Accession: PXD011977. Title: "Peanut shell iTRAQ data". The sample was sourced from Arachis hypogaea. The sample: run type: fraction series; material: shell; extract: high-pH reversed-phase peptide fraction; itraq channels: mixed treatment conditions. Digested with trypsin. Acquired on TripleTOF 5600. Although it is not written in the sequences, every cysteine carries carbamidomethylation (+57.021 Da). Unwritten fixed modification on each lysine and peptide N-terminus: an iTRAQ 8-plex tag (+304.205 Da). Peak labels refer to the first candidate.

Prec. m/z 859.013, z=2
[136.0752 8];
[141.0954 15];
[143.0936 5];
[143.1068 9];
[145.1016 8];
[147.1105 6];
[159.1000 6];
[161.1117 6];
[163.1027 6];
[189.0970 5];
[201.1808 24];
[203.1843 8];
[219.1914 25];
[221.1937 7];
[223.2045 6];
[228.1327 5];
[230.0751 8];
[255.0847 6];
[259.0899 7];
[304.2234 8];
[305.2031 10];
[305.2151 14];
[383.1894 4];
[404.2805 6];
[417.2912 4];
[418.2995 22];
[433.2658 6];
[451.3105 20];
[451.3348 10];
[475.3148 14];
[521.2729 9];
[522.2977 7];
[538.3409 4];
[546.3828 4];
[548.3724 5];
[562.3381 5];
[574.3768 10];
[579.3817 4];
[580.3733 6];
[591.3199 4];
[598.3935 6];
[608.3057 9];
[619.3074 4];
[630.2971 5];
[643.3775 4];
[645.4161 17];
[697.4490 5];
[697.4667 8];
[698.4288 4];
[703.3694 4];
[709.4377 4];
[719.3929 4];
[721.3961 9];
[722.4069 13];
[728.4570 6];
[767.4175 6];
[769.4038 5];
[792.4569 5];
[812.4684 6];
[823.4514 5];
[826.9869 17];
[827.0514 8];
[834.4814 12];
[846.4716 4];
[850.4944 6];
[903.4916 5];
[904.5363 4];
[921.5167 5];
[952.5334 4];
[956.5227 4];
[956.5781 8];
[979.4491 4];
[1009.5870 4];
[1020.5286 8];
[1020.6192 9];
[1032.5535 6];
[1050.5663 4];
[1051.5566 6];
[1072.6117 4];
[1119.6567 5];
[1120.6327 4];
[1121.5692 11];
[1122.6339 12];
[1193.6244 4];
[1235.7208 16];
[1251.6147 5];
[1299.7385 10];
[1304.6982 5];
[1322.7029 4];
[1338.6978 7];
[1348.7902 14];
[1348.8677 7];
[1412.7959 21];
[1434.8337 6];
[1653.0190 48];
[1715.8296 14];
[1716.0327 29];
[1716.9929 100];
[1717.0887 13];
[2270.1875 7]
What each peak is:
b1: 418.2995
y1: 451.3105
b2: 475.3148
a3: 546.3828
b3: 574.3768
y2-H2O: 580.3733
y2: 598.3935
b4: 645.4161
y3: 697.4490
b5-CH4SO: 728.4570
b5: 792.4569
y4: 812.4684
prec-NH3(2+): 850.4944
y6: 1072.6117
b8: 1119.6567
y9-CH4SO: 1235.7208
y9: 1299.7385
Proposed peptides:
1. IGVAM[+15.9949]LDVFK - 0.90
Modified residues: oxidation on M5; Chemical formula: C65[13C]14H133N17[15N]2O20S; Theoretical neutral mass: 1716.0105 Da; Intensity explained: 17%; Observed mass: 1716.011 Da; Order not shown by the fragments: none